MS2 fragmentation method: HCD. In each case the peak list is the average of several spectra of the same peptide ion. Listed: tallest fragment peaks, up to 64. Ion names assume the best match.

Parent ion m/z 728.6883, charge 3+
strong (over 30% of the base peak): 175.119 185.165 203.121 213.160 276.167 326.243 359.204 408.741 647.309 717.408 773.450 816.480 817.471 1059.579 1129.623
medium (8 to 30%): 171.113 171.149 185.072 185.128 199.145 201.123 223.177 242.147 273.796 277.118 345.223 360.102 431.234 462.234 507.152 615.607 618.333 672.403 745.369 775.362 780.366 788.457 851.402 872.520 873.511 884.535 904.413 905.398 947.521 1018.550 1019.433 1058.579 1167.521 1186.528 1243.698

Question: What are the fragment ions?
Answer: 175.119 is y1 +R, 276.167 is y2 +T, 462.234 is y4 +AD, 647.309 is y6 +GQ, 775.362 is y7 +Q, 904.413 is y8 +E, 1019.433 is y9 +D, 618.333 is b6, 717.408 is b7 +V, 359.204 is b7++, 816.480 is b8 +V, 408.741 is b8++, 947.521 is b9 +M, 1018.550 is b10 +A, 171.113 is AV internal, 171.149 is VV-CO internal, 199.145 is VV internal, 242.147 is AAV internal, 817.471 is b8 iso1

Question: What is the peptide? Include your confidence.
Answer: RYGAAVVVMAFDEQGQADTR - 99%

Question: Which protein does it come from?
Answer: Methionine synthase (metH, P13009), residues 475 to 494.